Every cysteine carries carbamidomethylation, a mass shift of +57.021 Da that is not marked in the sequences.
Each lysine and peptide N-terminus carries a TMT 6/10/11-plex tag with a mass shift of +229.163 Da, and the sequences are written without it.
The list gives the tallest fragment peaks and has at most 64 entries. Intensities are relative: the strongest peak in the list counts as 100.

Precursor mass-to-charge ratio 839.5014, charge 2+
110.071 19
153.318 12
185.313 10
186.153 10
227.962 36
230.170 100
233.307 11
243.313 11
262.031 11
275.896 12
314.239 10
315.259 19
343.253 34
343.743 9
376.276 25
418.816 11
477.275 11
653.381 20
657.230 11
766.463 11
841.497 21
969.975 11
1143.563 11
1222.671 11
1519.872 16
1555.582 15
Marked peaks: 376.276 y1; 653.381 y3; 766.463 y4; 1222.671 y8; 343.253 b1; 841.497 b5; 315.259 a1; 230.170 cleaved tag
Likeliest peptide: ILQEQALNYK
How sure: firm, 99%
Precursor mass error: +0.9 ppm
Share of listed intensity explained: 51%
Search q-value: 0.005
Precursor neutral mass: 1676.988 Da
Order taken from the database: Q3-Q5, N8-Y9

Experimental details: Source organism: Drosophila melanogaster. Sample conditions: material: embryos; time: 18-24 h after egg laying; extract: anti-HA immunoprecipitation; mixed conditions: BRWD3-HA IP and Oregon-R control IP, 3 replicates each. Protein digestion was performed with trypsin. Instrument used: Orbitrap Fusion. Fragmentation used: HCD.